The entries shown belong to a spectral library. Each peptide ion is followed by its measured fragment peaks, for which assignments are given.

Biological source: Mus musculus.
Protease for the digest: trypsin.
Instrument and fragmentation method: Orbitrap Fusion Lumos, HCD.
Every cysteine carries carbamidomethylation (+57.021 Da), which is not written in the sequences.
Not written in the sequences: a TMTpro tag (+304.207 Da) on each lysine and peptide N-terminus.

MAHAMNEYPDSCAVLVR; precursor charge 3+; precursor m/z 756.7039
1016.521 (999) "y9"
322.679 (892) "b3++"
358.198 (694) "b4++"
507.293 (623) "b2"
804.441 (466) "y7"
480.740 (374) "b6++"
545.261 (362) "b7++"
110.071 (328) "Imm-H"
308.682 (276)
644.352 (238) "b3"
1179.584 (200) "y10"
919.469 (172) "y8"
436.256 (163) "b1"
175.119 (161) "y1"
715.391 (138) "b4"
531.263 (110)
466.743 (103)
423.718 (100) "b5++"
1422.670 (97) "y12"
616.357 (90) "a3"
630.256 (88) "internal PDSCAV"
458.228 (77)
1308.626 (75) "y11"
508.764 (73) "y9++"
322.178 (66)
178.263 (66)
604.283 (65)
387.272 (65) "y3"
481.234 (60)
244.093 (58) "internal NE"
531.188 (57) "internal PDSCA"
498.287 (55)
344.200 (55)
1553.711 (54) "y13"
846.429 (54) "b5"
557.378 (54) "y5"
136.076 (49) "Imm-Y"
1089.513 (48) "b7"
717.410 (46) "y6"
743.341 (46)
213.087 (43) "internal PD"
1290.618 (42) "y11-H2O"
451.320 (39)
506.291 (39)
626.792 (39) "b8++"
357.696 (38)
486.340 (36) "y4"
960.471 (36) "b6"
536.749 (34) "b7-NH3++"
375.134 (34) "internal MNE"
246.091 (34) "internal MN"
300.120 (33) "internal PDS"
418.177 (32) "internal SCAV"
230.170 (32)
479.299 (31) "a2"
1624.747 (29) "y14"
497.282 (29)
305.215 (29) "intact tag"
602.262 (28)
226.082 (28) "internal NE-H2O"
902.443 (27) "y8-NH3"
209.104 (27) "internal AH"
274.188 (27) "y2"
1189.570 (27)
Match probability: 99%

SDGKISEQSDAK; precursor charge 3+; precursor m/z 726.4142
522.358 (999) "y2"
1011.558 (987)
1011.056 (634)
451.320 (596) "y1"
230.170 (536)
1009.050 (489)
828.441 (381) "b10++"
507.273 (357) "b2"
635.441 (279)
835.985 (275) "y10++"
210.025 (255)
724.417 (231) "y4"
1866.991 (228)
1068.552 (227) "y7"
178.265 (220)
305.215 (213) "intact tag"
974.533 (212)
230.113 (187)
764.488 (174)
893.528 (156)
1003.053 (154)
178.255 (148)
1864.981 (143)
937.009 (142)
663.384 (141) "b7++"
1862.977 (135)
852.476 (114) "y5"
964.566 (113)
323.225 (109)
498.803 (109) "b4++"
1515.846 (106)
1002.553 (105)
637.385 (104) "y3"
774.488 (100)
388.288 (92)
1856.961 (92)
555.344 (92) "b5++"
392.247 (90) "b1"
359.156 (88)
841.484 (88)
720.411 (87) "p-H2O+++"
1500.762 (87)
232.177 (85)
330.129 (83)
1000.043 (82)
1181.635 (80) "y8"
195.076 (80)
713.414 (79)
259.092 (78)
598.861 (78) "b6++"
1499.756 (73)
981.519 (71) "y6"
178.053 (68)
835.446 (66) "y5-NH3"
541.347 (62)
1858.962 (61)
1655.878 (60) "b10"
370.124 (60)
441.162 (58)
173.150 (57)
1149.609 (57)
954.566 (57)
863.959 (54) "b11++"
1861.993 (53)
Match probability: 99%

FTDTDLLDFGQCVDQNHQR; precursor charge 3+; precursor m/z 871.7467
884.432 (999) "b5"
178.258 (997)
997.516 (368) "b6"
120.081 (342) "Imm-F"
451.320 (335)
548.374 (296)
1225.629 (285) "b8"
1241.539 (278) "y10"
178.268 (262)
1056.464 (247) "y8"
625.342 (245)
682.337 (232) "y5"
668.357 (232) "b3"
230.170 (198)
305.214 (197) "intact tag"
680.392 (195)
797.367 (186) "y6"
439.175 (185)
175.119 (177) "y1"
136.076 (174)
1388.615 (160) "y11"
588.334 (149)
475.322 (145)
896.438 (142) "y7"
663.037 (140)
452.285 (138) "b1"
718.927 (136)
761.414 (134)
553.330 (132) "b2"
582.322 (118)
700.733 (117)
440.236 (117) "y3"
843.452 (114)
303.178 (111) "y2"
158.964 (106)
554.278 (105) "y4"
743.082 (103)
662.702 (103)
1184.541 (102)
592.433 (100)
235.107 (100)
804.447 (97)
830.468 (96)
418.298 (91)
653.705 (90)
1185.300 (90)
625.006 (89)
1194.604 (87)
110.071 (81) "Imm-H"
388.289 (79)
242.946 (79)
915.353 (78)
565.363 (78)
101.071 (77) "Imm-Q"
785.432 (76)
585.306 (75)
338.696 (73)
214.904 (73)
227.101 (70)
325.324 (70)
332.775 (68)
328.239 (68)
189.840 (67)
268.353 (67)
Match probability: 99%